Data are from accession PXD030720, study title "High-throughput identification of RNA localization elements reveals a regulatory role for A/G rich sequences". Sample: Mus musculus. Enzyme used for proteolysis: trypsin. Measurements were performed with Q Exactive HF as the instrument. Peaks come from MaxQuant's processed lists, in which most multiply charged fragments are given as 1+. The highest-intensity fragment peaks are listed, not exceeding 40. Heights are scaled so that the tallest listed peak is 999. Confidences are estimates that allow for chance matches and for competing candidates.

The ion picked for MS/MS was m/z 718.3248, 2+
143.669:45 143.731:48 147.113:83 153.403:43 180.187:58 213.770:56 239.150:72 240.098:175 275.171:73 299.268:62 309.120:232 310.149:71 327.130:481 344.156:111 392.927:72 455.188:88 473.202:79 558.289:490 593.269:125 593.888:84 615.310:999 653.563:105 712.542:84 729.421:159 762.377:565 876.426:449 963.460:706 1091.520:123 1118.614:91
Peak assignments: 147.11 (y(1)) | 275.17 (y(2)) | 327.13 (b(3)-H2O) | 344.16 (int SQQ) | 455.19 (b(4)-H2O) | 473.20 (b(4)) | 558.29 (y(5)) | 615.31 (y(6)) | 762.38 (y(7)) | 876.43 (y(8)) | 963.46 (y(9)) | 1091.52 (y(10))
What it could be:
  ESQQSNFGPGEQK 0.99
Mods: none; Chemical formula: C59H90N18O24; Theoretical neutral mass: 1434.6375 Da; Mass error: -1.7 ppm; Protein match: AF4/FMR2 family member 4 (Aff4, Q9ESC8); Location: 346-358; Organism: Mus musculus; Precursor neutral mass: 1434.635 Da; Residues whose order the peaks leave open: E1-Q3, P9-E11